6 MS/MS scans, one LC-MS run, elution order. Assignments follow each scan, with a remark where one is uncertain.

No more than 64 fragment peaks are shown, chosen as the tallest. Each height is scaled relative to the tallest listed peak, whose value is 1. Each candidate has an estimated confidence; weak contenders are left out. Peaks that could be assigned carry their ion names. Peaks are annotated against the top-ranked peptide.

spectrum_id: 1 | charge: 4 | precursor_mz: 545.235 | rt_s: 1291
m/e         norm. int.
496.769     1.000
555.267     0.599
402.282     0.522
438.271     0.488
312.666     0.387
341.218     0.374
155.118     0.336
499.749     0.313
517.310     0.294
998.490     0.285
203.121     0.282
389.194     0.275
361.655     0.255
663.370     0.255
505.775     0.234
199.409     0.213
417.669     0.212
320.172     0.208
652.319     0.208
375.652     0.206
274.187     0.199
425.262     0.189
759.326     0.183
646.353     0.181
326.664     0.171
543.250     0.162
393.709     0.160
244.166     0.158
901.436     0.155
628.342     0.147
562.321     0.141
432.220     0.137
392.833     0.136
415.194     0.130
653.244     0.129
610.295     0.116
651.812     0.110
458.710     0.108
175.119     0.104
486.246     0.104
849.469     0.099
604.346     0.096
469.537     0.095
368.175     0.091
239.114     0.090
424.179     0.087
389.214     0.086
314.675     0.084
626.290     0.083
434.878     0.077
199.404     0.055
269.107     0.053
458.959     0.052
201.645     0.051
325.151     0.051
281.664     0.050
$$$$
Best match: no confident match

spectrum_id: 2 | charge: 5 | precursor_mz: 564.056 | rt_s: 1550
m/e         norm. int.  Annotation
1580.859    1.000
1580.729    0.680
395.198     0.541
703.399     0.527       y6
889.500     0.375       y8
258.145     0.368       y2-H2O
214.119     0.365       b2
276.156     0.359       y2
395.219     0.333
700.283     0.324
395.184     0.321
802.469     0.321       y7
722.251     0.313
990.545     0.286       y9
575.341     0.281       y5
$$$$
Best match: NVGERS(ph)PDQSEHTDGHTSVQSVIEK, likely; or NVGERSPDQS(ph)EHTDGHTSVQSVIEK, long shot; or NVGERSPDQSEHT(ph)DGHTSVQSVIEK, long shot
Same sequence; the site is what is uncertain.
Protein's organism: Homo sapiens

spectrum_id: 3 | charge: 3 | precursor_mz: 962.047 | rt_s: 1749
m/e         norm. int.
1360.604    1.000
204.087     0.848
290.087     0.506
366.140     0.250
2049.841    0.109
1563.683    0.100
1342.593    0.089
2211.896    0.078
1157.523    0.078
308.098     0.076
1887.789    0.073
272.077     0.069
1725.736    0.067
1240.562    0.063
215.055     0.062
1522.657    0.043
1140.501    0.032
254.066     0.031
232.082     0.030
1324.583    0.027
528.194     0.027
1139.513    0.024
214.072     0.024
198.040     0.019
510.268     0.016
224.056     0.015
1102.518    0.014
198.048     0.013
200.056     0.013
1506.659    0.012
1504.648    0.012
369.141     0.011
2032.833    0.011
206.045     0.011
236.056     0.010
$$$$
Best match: unknown

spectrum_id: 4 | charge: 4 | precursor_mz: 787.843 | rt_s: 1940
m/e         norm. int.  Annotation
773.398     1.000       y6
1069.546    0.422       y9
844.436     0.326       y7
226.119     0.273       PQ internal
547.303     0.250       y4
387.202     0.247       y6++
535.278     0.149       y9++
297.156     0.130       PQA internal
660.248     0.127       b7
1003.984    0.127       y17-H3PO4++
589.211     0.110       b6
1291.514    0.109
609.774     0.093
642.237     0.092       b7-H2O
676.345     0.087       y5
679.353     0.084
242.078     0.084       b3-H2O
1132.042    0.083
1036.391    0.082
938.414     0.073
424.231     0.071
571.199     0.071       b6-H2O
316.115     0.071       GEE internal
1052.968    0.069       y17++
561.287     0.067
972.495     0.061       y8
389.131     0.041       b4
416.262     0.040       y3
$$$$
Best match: DSGEEAAEPSAPSRT(ph)PQC(cam)EPQAPEMLQR, toss-up; or DSGEEAAEPSAPS(ph)RTPQC(cam)EPQAPEMLQR, long shot
Same sequence; the site is what is uncertain.
Protein's organism: Homo sapiens

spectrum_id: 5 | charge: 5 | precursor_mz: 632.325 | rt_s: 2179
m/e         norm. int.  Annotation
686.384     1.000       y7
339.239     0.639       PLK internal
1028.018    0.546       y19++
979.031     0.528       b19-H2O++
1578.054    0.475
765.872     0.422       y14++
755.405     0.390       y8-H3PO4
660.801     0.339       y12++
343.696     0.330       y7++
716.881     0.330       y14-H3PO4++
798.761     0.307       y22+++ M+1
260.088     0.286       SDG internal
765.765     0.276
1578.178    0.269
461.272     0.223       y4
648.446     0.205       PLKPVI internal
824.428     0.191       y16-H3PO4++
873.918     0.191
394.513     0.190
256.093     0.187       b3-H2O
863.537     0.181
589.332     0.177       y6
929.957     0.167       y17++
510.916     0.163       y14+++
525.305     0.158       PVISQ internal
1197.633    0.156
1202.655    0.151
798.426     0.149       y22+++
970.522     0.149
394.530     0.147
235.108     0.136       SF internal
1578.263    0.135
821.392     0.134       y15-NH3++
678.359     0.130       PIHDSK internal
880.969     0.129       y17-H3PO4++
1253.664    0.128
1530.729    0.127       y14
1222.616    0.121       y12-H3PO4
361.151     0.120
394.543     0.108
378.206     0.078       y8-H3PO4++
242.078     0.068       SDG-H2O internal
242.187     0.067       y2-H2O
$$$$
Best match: ASDGSFSLPLKPVISQPIHDSKS(ph)PGASNLK, very likely
Modifications: phosphorylation on S23
Calculated monoisotopic mass: 3156.5856 Da
Explained intensity: 74%
Cleavages seen: 8 of 29
Protein's organism: Homo sapiens
Order taken from the database: A1-L8, P9-K11, P12-V13, I14-Q16, P17-I18, H19-S23, G25-A26, S27-K30

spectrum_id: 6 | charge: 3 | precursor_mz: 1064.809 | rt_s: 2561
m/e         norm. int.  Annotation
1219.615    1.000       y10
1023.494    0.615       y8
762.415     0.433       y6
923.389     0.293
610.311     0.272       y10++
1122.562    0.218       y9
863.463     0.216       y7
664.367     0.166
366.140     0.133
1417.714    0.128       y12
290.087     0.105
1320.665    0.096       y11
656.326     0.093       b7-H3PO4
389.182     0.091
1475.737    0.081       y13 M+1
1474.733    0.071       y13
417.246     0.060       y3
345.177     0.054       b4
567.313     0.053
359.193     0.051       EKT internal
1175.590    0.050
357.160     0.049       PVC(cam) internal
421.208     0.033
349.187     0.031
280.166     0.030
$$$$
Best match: VSGTLDT(ph)PEKTVDS(ph)QGPTPVC(cam)TPTFLER, toss-up; or VSGTLDT(ph)PEKT(ph)VDSQGPTPVC(cam)TPTFLER, long shot; or VSGTLDTPEKT(ph)VDS(ph)QGPTPVC(cam)TPTFLER, long shot
Same sequence; the site is what is uncertain.

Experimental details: The specimen is from Homo sapiens. The study examines how the DNA double strand break inducer etoposide changes phosphorylation of the NF-kB subunit RelA and its binding partners over time in U2OS cells. HA-RelA was immunoprecipitated from cells treated with etoposide for 30, 60 or 120 min or with DMSO vehicle, with three biological replicates each. Phosphopeptides were then quantified label-free. Recorded for this sample: strain: U2OS; material: cells; genotype: stable HA-RelA expression; treatment: etoposide; dose: 50 µM; time: 30 min; medium: DMEM with 10% FBS; extract: anti-HA RelA immunoprecipitation, TiO2 phosphopeptide enrichment. Cleaved with trypsin. The peptide ions were fragmented by HCD; the mass spectrometer was Q Exactive HF.